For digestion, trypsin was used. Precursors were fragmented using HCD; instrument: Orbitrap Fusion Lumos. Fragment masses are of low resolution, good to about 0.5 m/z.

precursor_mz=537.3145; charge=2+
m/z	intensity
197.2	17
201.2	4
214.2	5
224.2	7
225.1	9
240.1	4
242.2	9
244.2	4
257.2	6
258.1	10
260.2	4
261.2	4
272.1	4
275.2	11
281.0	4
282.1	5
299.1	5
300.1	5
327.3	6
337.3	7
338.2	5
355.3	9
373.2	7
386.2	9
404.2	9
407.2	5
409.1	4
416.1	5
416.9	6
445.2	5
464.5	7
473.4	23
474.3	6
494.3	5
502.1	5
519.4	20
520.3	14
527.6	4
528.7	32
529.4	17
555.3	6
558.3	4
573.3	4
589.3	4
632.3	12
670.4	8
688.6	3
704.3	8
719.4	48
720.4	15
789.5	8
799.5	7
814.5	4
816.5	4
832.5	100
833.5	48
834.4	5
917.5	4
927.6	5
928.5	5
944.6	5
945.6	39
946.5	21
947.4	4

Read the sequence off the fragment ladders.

The precursor's neutral mass is 1072.614 Da, given m/z 537.3145 and charge 2+.

y series, C-terminal end first, starting from the mass of water plus a proton (19.018):
y2 275.2: +256.2 = tentatively K/Q + K/Q
y3 404.2: +129.0 = E
y4 519.4: +115.2 = D
y5 632.3: +112.9 = L/I
y6 719.4: +87.1 = S
y7 832.5: +113.1 = L/I
y8 945.6: +113.1 = L/I
Subtracting the last y ion from MH+: 128.0 = K/Q

From a start of one proton (1.007), the b ions read from the N-terminal end:
b2 242.2: +241.2 = a gap that fits K/Q + L/I (order open)
b3 355.3: +113.1 = L/I
b5 555.3: +200.0 = a gap that fits A + E, or C + P, or L/I + S, or T + V (order open)
b6 670.4: +115.1 = D
b7 799.5: +129.1 = E
Beyond the last b ion, up to the whole peptide (MH+, less water): 256.1 = tentatively K/Q + K/Q

These steps get as far as (K/Q)LLSLDE<gap 256.2>, leaving the gaps open. L stands for leucine or isoleucine, which have the same mass.

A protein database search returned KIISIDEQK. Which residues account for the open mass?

QK weighs 256.154, for the gap of 256.2.
The whole peptide comes to 1072.613 Da, against 1072.614 measured.

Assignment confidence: near certain
Ions assigned:
832.5 → y7
719.4 → y6
833.5 → y7 iso1
945.6 → y8
528.7 → p-H2O²⁺
473.4 → y8²⁺
946.5 → y8 iso1
519.4 → y4
720.4 → y6 iso1
632.3 → y5
275.2 → y2
258.1 → y2-NH3
355.3 → b3
404.2 → y3
225.1 → b2-NH3
242.2 → b2
386.2 → y3-H2O
670.4 → b6
799.5 → b7
224.2 → b2-H2O
337.3 → b3-H2O
555.3 → b5
327.3 → a3
257.2 → y2-H2O
214.2 → a2
928.5 → y8-NH3
814.5 → y7-H2O
260.2 → y4²⁺